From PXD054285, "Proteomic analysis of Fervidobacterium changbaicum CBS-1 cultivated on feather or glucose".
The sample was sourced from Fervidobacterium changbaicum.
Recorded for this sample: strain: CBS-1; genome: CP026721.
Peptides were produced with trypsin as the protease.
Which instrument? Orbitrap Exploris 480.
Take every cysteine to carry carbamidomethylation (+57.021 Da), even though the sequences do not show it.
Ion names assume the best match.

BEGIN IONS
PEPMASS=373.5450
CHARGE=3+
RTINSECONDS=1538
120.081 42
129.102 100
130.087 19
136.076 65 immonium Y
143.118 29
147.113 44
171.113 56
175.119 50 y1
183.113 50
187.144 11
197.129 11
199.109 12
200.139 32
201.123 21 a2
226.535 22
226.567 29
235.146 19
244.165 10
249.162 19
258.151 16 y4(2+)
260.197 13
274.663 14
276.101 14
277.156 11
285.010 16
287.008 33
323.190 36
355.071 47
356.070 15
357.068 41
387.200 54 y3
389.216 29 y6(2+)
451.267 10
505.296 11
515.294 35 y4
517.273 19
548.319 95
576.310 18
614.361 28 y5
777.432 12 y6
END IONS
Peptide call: EVIYVKPDR (prob. 0.99)
Modifications: none; Chemical formula: C51H83N13O15; Calculated monoisotopic mass: 1117.6132 Da; Explained intensity: 25%; Cleavages seen: 5 of 8; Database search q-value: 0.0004; Protein: CBS domain-containing protein (CBS1_01345, A0AAE5XAG2); Location: 25-33; Taxon: Fervidobacterium changbaicum; Precursor neutral mass: 1117.613 Da; Order not shown by the fragments: E1-I3, P7-D8